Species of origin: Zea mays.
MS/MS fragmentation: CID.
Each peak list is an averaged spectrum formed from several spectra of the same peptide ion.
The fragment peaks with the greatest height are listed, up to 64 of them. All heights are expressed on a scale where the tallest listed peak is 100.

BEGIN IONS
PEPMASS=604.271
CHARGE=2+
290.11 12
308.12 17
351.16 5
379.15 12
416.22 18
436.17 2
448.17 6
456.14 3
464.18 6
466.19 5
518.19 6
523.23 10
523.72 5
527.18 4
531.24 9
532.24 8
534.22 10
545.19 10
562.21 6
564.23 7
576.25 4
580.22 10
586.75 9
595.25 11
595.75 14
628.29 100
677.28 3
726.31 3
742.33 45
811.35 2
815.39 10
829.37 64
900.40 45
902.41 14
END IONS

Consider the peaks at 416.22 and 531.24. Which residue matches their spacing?
With a residue mass of 115.03, aspartate (D) matches the gap of 115.02.

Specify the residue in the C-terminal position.
Arginine, i.e. R.

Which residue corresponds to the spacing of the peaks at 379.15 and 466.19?
Gap of 87.04 observed, consistent with residue mass 87.03 for serine (S).

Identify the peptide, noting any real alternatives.
GSYASNPDGPSR (confidence 99%)

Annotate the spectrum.
* 290.11 = b(3)-H2O
* 308.12 = b(3)
* 351.16 = a(4)
* 379.15 = b(4)
* 416.22 = y(4)
* 436.17 = internal YASN
* 448.17 = b(5)-H2O
* 466.19 = b(5)
* 523.23 = y(10)-H2O 2+
* 523.72 = y(10)-NH3 2+
* 531.24 = y(5)
* 532.24 = y(10) 2+
* 562.21 = b(6)-H2O
* 580.22 = b(6)
* 595.25 = p-H2O 2+
* 595.75 = p-NH3 2+
* 628.29 = y(6)
* 677.28 = b(7)
* 742.33 = y(7)
* 811.35 = y(8)-H2O
* 829.37 = y(8)
* 900.40 = y(9)

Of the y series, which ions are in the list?
y4, y5, y6, y7, y8, y9 and y10.

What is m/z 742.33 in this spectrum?
Ion y(7) is the peak at m/z 742.33: the last 7 residues (NPDGPSR), charge 1+.